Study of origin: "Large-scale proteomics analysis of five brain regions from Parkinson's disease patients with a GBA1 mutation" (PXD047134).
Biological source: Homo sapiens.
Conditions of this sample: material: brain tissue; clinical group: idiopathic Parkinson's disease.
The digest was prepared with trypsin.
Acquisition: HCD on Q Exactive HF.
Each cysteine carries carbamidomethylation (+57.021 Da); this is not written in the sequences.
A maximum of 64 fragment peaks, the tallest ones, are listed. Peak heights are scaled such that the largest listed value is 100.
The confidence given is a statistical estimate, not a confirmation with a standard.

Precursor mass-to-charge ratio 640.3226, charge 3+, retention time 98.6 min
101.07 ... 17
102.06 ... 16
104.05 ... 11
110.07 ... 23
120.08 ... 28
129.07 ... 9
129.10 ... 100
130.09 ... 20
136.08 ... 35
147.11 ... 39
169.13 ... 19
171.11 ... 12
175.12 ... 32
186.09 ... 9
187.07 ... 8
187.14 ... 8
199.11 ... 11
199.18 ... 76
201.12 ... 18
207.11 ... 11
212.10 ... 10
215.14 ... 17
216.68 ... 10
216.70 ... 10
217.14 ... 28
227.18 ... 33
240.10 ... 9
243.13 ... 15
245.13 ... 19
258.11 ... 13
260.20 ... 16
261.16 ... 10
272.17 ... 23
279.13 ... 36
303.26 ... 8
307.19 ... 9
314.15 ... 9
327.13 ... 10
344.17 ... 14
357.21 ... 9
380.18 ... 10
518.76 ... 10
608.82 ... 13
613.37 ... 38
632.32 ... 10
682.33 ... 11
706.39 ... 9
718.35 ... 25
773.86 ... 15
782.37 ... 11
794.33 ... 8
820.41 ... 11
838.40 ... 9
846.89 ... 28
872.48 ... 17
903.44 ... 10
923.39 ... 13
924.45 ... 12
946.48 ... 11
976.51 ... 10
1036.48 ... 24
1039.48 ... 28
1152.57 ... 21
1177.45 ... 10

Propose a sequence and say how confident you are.
- LLEQGQVDDRDEFNLK	confident

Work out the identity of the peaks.
101.07 (Imm-Q), 102.06 (Imm-E), 120.08 (Imm-F), 129.10 (y1-H2O+), 130.09 (y1-NH3+), 147.11 (y1+), 199.18 (a2+), 227.18 (b2+), 260.20 (y2+), 261.16 (y4++), 314.15 (QGQ internal), 357.21 (y3-NH3+), 518.76 (y8++), 718.35 (y12++), 773.86 (y13-NH3++), 782.37 (y13++), 846.89 (y14++), 903.44 (y15++)

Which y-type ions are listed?
y1, y2, y4, y8, y12, y13, y14 and y15.